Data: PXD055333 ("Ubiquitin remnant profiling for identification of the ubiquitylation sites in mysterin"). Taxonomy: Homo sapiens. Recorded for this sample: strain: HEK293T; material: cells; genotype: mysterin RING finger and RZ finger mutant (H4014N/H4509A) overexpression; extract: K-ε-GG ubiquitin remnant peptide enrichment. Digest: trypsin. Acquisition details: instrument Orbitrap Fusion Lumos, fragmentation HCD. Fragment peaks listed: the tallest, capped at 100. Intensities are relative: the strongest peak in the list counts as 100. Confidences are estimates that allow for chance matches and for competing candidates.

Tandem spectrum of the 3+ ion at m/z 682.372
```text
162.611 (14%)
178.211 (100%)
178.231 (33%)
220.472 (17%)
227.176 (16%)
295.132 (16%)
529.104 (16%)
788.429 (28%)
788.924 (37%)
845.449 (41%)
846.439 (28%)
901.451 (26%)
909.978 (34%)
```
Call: LLENPTINHQK[GG]NRPTR [0.60]
Measured neutral mass: 2044.094 Da
Fragment assignments:
y12++	788.429
y13++	845.449
y14++	909.978
b2+	227.176
y14-NH3++	901.451
y12++ isotope	788.924